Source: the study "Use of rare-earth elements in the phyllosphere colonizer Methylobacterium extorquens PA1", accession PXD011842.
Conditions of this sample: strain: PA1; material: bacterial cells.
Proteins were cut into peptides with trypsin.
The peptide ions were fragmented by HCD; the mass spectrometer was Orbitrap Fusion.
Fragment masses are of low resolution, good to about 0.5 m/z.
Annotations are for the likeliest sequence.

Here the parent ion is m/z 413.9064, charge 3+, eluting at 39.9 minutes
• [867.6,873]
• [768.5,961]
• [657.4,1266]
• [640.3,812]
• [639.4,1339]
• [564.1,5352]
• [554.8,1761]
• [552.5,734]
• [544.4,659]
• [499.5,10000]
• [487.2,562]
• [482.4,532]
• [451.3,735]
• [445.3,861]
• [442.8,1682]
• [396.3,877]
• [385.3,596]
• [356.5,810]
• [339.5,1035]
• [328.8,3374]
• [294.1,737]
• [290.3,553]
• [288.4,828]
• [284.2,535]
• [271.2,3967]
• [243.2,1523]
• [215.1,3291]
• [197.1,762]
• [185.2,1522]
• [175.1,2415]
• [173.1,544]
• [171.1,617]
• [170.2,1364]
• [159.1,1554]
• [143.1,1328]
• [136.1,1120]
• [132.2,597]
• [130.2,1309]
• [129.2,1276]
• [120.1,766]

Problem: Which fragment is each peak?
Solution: {"175.1": "y1", "215.1": "a2", "243.2": "b2", "271.2": "y4++ or y2-NH3", "288.4": "y2", "328.8": "y5++", "385.3": "y3", "442.8": "y7++", "499.5": "y8++", "564.1": "y9++", "639.4": "y5-NH3", "768.5": "y6-NH3"}

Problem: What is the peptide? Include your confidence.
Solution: LELVEDRPIR, probability 99%

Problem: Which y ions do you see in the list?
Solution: y1, y2, y3, y5, y7, y8 and y9.